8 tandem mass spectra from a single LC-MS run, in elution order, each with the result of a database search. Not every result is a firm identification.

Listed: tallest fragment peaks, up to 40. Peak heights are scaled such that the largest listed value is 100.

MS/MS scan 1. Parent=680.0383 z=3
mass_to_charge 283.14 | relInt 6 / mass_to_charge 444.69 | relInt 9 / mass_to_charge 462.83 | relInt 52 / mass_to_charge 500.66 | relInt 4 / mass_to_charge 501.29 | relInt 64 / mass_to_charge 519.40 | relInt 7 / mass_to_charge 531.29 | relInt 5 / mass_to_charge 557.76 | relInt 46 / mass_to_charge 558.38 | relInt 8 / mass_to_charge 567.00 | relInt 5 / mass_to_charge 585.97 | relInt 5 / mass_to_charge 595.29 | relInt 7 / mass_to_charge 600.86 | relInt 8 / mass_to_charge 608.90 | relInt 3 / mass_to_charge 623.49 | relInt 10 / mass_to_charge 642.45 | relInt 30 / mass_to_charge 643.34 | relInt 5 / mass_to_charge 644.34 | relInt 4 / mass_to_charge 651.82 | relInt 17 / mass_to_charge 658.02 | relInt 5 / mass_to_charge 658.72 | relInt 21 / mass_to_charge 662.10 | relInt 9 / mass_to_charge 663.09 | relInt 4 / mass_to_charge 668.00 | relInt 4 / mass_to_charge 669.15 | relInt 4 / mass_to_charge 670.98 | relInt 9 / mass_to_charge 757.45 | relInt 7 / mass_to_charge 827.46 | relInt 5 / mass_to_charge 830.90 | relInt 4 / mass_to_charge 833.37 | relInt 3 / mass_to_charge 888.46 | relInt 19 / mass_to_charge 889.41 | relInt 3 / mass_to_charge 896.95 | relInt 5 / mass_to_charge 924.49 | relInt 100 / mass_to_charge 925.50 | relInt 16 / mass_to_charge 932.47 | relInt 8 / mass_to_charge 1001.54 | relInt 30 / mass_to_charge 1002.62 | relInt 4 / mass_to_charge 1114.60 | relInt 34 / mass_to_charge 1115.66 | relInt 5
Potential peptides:
- [TMT6plex]-PGMLEMLLPGQPEAVAR | very likely, 90%
Precursor error: -1.1 ppm
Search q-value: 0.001
Source protein: Glutathione synthetase (GSS, P48637)
Stretches of unproven order: P1-E5, G10-Q11, P12-V15
Peak identities:
642.45,y6
827.46,y8
924.49,y9
462.83,y9++
519.40,y10++
757.45,b5
888.46,b6
444.69,b6++
1001.54,b7
501.29,b7++
1114.60,b8
557.76,b8++
896.95,b15++
932.47,b16++
567.00,y11-H2O++
643.34,y6 M+1
889.41,b6 M+1
925.50,y9 M+1
1002.62,b7 M+1
1115.66,b8 M+1

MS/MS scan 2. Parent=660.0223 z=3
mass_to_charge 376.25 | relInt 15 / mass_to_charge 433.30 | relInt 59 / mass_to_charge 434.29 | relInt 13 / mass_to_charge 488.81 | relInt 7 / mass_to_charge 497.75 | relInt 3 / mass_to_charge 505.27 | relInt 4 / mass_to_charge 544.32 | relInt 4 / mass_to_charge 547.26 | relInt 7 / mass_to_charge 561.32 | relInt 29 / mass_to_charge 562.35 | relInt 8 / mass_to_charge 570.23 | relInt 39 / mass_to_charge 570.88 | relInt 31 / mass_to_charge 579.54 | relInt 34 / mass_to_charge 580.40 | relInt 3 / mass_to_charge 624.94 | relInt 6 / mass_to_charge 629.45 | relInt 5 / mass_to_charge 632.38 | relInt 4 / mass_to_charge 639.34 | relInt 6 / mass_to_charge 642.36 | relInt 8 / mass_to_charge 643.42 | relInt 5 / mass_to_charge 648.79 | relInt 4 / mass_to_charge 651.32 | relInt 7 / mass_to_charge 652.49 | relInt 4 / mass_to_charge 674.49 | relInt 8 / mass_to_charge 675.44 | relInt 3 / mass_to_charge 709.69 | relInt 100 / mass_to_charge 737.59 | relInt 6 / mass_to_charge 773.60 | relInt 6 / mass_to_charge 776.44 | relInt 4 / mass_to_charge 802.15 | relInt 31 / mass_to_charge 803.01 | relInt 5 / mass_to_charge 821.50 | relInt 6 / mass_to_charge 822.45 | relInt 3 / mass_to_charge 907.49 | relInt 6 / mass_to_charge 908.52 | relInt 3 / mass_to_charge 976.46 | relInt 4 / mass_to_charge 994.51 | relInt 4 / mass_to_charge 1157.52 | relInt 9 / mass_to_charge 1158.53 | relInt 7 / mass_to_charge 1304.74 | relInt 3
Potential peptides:
- [TMT6plex]-N[Deamidated]NVAFMSYFLQGK[TMT6plex] | toss-up, 55%
- [TMT6plex]-NN[Deamidated]VAFMSYFLQGK[TMT6plex] | toss-up, 40%
Source protein: Coatomer subunit beta' (COPB2, P35606)
Peak identities (first sequence):
376.25,y1
433.30,y2
561.32,y3
674.49,y4
821.50,y5
629.45,b4
776.44,b5
907.49,b6
994.51,b7
497.75,b7++
1157.52,b8
579.54,b8++
1304.74,b9
709.69,b10++
773.60,b11++
802.15,b12++
544.32,y3-NH3
976.46,b7-H2O
488.81,b7-H2O++
570.23,b8-H2O++
434.29,y2 M+1
562.35,y3 M+1
822.45,y5 M+1
908.52,b6 M+1
1158.53,b8 M+1

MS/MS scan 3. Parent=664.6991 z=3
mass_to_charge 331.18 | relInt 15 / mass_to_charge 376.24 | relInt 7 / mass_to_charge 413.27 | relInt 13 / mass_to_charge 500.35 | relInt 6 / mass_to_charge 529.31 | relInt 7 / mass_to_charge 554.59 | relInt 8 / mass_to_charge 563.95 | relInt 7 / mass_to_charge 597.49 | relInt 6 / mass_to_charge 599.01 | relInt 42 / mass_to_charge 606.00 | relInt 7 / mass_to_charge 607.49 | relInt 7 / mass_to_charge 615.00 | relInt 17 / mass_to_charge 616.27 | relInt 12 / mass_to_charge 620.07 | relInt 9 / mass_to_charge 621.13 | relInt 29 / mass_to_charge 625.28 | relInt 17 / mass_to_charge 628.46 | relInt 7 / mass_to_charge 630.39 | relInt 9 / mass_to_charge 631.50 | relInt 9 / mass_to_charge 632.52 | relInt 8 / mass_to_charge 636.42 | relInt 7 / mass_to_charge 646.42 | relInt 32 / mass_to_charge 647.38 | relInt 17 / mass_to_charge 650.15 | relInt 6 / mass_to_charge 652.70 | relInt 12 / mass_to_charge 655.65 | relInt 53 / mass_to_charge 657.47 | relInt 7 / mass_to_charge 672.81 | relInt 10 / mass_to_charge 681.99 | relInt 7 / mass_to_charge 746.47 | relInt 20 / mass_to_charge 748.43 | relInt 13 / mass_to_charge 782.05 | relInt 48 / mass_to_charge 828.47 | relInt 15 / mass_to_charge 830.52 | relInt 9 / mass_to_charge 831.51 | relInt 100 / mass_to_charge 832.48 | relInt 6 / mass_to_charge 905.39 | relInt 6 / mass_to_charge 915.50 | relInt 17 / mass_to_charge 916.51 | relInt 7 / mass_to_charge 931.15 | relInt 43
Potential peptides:
- [TMT6plex]-GIGTVTFEQSIEAVQAI | very likely, 90%
Precursor error: -1.2 ppm
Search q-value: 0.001
Source protein: Heterogeneous nuclear ribonucleoprotein M (HNRNPM, P52272)
Stretches of unproven order: G1-V5, T6-F7, E8-Q9, Q15-A16
Peak identities:
331.18,y3
630.39,y6
830.52,y8
657.47,b5
905.39,b7
625.28,b10++
681.99,b11++
746.47,b12++
782.05,b13++
831.51,b14++
931.15,b16++
413.27,y4-NH3
616.27,b10-H2O++
672.81,b11-H2O++

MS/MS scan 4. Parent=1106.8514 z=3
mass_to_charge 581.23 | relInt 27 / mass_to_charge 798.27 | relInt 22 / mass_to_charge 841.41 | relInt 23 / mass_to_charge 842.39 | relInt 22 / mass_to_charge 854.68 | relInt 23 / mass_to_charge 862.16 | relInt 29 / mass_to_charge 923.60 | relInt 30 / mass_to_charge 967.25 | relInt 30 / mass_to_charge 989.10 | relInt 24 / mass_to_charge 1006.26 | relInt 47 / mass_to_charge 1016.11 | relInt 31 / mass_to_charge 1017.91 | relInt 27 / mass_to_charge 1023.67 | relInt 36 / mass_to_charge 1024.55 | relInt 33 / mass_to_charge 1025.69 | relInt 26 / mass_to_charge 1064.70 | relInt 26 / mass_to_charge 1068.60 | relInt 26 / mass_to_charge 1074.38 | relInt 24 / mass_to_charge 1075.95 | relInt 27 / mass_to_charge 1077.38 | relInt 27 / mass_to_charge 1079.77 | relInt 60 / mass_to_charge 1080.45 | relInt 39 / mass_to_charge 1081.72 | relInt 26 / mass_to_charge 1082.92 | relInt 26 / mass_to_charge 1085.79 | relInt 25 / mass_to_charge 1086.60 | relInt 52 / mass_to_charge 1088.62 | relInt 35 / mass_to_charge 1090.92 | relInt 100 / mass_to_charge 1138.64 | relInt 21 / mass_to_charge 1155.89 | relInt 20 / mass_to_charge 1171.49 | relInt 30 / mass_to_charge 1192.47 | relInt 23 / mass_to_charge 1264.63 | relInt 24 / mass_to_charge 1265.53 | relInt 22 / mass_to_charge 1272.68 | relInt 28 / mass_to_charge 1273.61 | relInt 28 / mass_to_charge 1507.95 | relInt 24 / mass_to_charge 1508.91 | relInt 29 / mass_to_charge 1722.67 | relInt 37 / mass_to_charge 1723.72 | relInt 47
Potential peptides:
- [TMT6plex]-EDEENQEDFDELPLLTFTDGEDMK[TMT6plex] selected as M+1 | very likely, 85%
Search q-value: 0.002
Source protein: Transport and Golgi organization protein 1 homolog (MIA3, Q5JRA6)
Stretches of unproven order: E1-L12, P13-L14, F17-T18, D19-K24
Peak identities:
923.60,y6
1171.49,y8
1272.68,y9
798.27,y12++
1722.67,b12
862.16,b12++
967.25,b14++
1023.67,b15++
1074.38,b16++
1138.64,b17-H2O++
1273.61,y9 M+1
1723.72,b12 M+1

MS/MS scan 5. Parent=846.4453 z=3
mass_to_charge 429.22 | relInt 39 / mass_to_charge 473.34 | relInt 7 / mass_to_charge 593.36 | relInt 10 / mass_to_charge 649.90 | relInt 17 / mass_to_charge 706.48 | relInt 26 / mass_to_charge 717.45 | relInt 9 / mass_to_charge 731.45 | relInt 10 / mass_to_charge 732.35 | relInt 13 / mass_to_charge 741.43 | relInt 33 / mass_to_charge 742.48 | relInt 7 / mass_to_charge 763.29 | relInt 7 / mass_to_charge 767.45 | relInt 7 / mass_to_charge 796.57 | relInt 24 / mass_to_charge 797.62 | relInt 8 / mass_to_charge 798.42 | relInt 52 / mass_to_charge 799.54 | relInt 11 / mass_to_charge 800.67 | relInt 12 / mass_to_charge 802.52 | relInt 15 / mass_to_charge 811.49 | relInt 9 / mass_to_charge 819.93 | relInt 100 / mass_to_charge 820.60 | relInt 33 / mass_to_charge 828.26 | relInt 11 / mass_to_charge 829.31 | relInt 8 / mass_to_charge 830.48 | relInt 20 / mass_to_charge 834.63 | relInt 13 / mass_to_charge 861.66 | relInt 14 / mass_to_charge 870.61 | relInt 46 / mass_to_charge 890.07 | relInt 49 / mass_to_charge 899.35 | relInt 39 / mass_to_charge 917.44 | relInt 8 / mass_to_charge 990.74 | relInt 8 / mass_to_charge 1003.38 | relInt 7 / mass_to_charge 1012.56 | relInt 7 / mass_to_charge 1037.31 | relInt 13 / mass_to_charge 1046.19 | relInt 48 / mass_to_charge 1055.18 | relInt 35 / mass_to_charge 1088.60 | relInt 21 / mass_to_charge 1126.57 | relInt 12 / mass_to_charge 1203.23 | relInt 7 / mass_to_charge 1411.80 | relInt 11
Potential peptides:
- [TMT6plex]-MENILSGNPLLNLTGPSQPQAN | very likely, 90%
Precursor error: -0.7 ppm
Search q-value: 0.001
Source protein: Spliceosome-associated protein CWC15 homolog (CWC15, Q9P013)
Stretches of unproven order: M1-I4, G7-N8, P16-Q18, P19-A21
Peak identities:
429.22,y4
741.43,y7
798.42,y8
899.35,y9
1012.56,y10
1126.57,y11
717.45,b4
830.48,b5
917.44,b6
1088.60,b8
593.36,b9++
649.90,b10++
1411.80,b11
706.48,b11++
763.29,b12++
819.93,b13++
870.61,b14++
1055.18,b18++
1203.23,b21++
473.34,b2-NH3
861.66,b14-H2O++
890.07,b15-H2O++
1046.19,b18-H2O++
802.52,a5
742.48,y7 M+1
799.54,y8 M+1

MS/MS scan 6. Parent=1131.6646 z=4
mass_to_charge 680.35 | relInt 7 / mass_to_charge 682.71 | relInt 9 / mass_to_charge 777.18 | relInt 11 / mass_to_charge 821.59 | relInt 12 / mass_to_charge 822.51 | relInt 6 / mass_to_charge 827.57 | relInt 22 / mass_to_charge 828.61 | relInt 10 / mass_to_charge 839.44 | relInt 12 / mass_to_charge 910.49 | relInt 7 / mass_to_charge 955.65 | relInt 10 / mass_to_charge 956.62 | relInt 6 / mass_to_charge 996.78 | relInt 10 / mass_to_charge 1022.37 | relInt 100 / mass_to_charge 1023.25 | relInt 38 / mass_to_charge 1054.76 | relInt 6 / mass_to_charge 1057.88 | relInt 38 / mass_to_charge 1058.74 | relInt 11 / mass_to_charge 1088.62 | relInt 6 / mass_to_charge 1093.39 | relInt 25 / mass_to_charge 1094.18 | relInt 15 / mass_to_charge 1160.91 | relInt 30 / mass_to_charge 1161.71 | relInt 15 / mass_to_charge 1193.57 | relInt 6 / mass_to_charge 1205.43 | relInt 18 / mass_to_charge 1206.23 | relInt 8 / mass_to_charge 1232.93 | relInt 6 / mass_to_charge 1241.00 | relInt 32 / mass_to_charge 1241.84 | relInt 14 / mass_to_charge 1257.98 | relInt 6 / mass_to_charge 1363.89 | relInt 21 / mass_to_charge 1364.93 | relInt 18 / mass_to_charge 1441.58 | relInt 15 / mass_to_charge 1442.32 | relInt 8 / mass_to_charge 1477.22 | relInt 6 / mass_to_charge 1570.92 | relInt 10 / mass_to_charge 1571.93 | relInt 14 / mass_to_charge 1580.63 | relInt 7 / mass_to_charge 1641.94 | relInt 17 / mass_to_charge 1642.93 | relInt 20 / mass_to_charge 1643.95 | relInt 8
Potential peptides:
- [TMT6plex]-VLTQTANGTLQTLAPATVQTVAAPQVQQVPVLVQPQIIK[TMT6plex] selected as M+1 | likely, 80%
- [TMT6plex]-VLTQTAN[Deamidated]GTLQTLAPATVQTVAAPQVQQVPVLVQPQIIK[TMT6plex] | long shot, 5%
Source protein: Sterol regulatory element-binding protein 2 (SREBF2, Q12772)
Peak identities (first sequence):
827.57,y5
955.65,y6
1054.76,y7
1363.89,y10
682.71,y10++
1022.37,y16++
1057.88,y17++
1093.39,y18++
1193.57,y20++
1441.58,y25++
1477.22,y26++
1570.92,b13
1641.94,b14
821.59,b14++
1205.43,b22++
1241.00,b23++
1580.63,b29++
1160.91,b21-H2O++
828.61,y5 M+1
956.62,y6 M+1
1364.93,y10 M+1
1642.93,b14 M+1

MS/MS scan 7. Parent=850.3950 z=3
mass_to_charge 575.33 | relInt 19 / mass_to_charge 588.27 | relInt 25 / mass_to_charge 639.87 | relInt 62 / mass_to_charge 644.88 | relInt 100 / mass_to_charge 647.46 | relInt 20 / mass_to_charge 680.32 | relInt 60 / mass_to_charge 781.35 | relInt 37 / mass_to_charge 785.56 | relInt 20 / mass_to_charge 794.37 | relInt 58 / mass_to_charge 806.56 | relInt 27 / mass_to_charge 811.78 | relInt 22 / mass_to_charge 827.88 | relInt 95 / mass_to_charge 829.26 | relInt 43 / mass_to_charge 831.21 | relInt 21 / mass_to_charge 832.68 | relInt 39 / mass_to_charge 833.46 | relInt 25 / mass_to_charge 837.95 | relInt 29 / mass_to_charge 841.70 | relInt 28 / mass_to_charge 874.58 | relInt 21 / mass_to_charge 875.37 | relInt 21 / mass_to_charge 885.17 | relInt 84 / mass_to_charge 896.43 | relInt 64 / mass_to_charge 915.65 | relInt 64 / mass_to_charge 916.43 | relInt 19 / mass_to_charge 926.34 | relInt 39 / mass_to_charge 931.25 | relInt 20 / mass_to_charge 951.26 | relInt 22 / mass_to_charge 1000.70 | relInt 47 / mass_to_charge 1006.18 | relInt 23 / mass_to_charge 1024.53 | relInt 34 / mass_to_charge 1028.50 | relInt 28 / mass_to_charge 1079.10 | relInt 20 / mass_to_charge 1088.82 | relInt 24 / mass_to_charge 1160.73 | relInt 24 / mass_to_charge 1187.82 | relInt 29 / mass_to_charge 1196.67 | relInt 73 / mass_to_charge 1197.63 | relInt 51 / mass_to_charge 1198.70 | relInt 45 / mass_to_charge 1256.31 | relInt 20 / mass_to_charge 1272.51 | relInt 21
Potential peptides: not identified

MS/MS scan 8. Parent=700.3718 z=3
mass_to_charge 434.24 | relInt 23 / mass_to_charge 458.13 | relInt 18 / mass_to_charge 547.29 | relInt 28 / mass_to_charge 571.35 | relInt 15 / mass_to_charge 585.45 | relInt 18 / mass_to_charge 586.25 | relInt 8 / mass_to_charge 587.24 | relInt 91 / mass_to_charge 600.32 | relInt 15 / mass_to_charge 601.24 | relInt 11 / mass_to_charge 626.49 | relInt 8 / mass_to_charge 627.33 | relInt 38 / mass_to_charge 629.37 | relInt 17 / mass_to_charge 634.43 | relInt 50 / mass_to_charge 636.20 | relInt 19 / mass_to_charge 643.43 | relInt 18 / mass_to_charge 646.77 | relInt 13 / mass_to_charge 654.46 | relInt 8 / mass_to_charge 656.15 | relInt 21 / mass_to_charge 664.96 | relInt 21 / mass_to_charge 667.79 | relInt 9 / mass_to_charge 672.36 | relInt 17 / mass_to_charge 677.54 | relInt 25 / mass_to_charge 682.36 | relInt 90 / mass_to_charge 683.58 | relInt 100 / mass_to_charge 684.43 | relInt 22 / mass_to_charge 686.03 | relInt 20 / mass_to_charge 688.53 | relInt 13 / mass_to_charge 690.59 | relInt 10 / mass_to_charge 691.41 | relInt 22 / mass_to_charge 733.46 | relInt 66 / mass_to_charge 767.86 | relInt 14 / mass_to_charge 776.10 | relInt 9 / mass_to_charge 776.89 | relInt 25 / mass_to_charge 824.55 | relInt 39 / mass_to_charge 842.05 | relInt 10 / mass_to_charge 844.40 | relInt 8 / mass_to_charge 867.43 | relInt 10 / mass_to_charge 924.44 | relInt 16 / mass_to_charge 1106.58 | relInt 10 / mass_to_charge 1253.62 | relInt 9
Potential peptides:
- [TMT6plex]-AGLEPFFDFIVSIN[Deamidated]GSR | very likely, 90%
Precursor error: -0.1 ppm
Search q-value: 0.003
Source protein: Golgi reassembly-stacking protein 2 (GORASP2, Q9H8Y8)
Stretches of unproven order: A1-E4, P5-F6, F7-D8, N14-R17
Peak identities:
434.24,y4
547.29,y5
634.43,y6
733.46,y7
600.32,b4
844.40,b6
1106.58,b8
1253.62,b9
627.33,b9++
683.58,b10++
776.89,b12++
824.55,b13-H2O++

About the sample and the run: This one is from Homo sapiens. Conditions of this sample: fraction: 5. Proteolysis was carried out with trypsin. Recorded with CID fragmentation (instrument: Orbitrap Fusion Lumos). Fragment masses are of low resolution, good to about 0.5 m/z.